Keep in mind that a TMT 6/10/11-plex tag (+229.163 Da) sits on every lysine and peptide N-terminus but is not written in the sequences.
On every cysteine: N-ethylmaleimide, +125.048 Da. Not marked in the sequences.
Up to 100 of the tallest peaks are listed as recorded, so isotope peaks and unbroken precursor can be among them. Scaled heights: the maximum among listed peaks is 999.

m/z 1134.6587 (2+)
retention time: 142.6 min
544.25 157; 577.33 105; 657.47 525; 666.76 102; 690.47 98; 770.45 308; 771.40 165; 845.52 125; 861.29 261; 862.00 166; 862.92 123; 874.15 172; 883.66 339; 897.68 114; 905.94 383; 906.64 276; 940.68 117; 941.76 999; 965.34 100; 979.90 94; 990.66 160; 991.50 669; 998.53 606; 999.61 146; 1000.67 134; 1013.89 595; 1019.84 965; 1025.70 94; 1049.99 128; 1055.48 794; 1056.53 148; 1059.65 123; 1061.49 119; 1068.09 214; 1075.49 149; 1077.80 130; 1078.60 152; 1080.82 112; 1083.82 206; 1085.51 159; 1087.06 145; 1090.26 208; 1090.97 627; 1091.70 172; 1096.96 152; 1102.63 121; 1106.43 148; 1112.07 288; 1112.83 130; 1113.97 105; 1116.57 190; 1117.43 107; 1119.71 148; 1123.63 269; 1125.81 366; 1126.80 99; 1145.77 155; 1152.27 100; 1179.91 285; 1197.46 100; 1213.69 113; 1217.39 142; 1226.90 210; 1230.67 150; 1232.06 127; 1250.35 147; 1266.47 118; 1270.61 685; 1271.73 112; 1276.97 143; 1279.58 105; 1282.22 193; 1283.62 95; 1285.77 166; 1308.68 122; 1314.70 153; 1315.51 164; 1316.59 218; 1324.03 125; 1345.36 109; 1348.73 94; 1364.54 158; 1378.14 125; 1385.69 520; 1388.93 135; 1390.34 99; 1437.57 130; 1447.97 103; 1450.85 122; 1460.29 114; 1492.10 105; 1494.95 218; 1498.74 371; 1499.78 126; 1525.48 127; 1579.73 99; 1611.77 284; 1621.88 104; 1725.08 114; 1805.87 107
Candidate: SNLLILDFGTFQLNSK
Confidence: 99%
Chemical formula: C99[13C]8H172N22[15N]2O29; Precursor error: +4.3 ppm; Species: Mus musculus; Observed mass: 2267.303 Da
What each peak is: 577.33 is y3+; 690.47 is y4+; 1123.63 is y8+; 1270.61 is y9+; 1385.69 is y10+; 1498.74 is y11+; 1611.77 is y12+; 1725.08 is y13+; 544.25 is b3+; 657.47 is b4+; 770.45 is b5+; 883.66 is b6+; 998.53 is b7+; 1145.77 is b8+; 1450.85 is b11+; 1805.87 is b14+; 1285.77 is b10-H2O+; 1125.81 is precursor-H2O++; 771.40 is b5+ M+1; 999.61 is b7+ M+1; 1271.73 is y9+ M+1; 1499.78 is y11+ M+1

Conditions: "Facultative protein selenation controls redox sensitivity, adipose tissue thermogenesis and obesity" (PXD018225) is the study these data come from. The biological material was derived from Mus musculus. Enzymatic digestion was performed using trypsin. The mass spectrometer used was LTQ Orbitrap Velos, with CID as the fragmentation method. Fragment masses are of low resolution, good to about 0.5 m/z.